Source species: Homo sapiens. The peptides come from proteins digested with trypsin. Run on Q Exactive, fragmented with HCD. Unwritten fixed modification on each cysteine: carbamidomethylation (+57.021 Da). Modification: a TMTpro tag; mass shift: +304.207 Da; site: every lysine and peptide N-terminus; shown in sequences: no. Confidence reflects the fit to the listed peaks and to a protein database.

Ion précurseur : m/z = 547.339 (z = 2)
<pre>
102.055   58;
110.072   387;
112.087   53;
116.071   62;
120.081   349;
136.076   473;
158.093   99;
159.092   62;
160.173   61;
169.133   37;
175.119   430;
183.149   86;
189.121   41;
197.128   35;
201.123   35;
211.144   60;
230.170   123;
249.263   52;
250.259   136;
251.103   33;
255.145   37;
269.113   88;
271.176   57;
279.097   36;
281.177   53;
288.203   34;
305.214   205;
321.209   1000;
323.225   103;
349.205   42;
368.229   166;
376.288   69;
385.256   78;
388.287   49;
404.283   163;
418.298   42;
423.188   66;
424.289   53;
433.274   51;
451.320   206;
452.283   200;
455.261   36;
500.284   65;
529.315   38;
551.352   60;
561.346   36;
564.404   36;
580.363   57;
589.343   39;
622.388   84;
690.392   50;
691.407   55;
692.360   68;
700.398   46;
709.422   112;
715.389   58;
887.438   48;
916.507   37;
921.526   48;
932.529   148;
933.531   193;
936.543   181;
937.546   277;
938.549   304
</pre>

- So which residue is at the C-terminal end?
  Arginine [R].

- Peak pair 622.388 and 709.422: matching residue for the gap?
  The two peaks differ by 87.034; this matches serine (S), residue mass 87.032.

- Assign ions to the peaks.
  175.12 -> y1, 120.08 -> imm. F, 305.21 -> intact tag, 368.23 -> y3-NH3, 404.28 -> b1, 709.42 -> b4, 158.09 -> y1-NH3, 622.39 -> b3, 385.26 -> y3, 376.29 -> a1, 551.35 -> b2, 271.18 -> y2-NH3, 691.41 -> b4-H2O, 112.09 -> imm. R-NH3, 690.39 -> y6, 455.26 -> y4-NH3, 288.20 -> y2

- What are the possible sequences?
  VFASPLR
Reliability: very strong

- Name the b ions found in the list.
  b1, b2, b3 and b4.